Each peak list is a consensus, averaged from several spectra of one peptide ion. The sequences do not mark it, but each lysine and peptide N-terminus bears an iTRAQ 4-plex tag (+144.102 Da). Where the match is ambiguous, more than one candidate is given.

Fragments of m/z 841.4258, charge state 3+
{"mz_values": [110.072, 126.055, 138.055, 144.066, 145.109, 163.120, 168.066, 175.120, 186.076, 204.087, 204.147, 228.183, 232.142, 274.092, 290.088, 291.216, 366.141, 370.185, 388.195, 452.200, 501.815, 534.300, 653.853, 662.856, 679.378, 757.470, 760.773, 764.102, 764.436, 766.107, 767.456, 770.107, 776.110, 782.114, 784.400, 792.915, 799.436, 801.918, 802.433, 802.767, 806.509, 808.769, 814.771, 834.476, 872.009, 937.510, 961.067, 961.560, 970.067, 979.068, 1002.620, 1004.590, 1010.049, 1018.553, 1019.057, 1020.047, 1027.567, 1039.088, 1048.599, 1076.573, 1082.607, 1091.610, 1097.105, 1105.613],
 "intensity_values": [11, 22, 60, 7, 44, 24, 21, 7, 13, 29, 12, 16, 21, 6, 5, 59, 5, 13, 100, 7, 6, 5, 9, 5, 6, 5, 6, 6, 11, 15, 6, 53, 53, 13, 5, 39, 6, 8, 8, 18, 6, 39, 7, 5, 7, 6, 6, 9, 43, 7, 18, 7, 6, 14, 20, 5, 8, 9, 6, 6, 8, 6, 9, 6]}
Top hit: SSS(ph)PVTELTARS(ph)PVKQDK (60%); or SSS(ph)PVT(ph)ELTARSPVKQDK (20%); or SSS(ph)PVTELT(ph)ARSPVKQDK (5%); or anything else (15%)
Too few site-determining ions to place the modification firmly.
Protein: Serine/arginine repetitive matrix protein 2 (Srrm2, Q8BTI8)
Identified fragments under the best match: 388.195 (b3-H3PO4), 291.216 (y1), 145.109 (cleaved tag), 970.067 (y15-H3PO4(2+)), 808.769 (p-H3PO4(3+)), 232.142 (b1), 1019.057 (y15(2+)), 1002.620 (y6), 204.147 (a1), 872.009 (y13-H3PO4(2+)), 501.815 (y6(2+)), 534.300 (y3)

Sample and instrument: The sample was sourced from Mus musculus. Peptides were fragmented with HCD.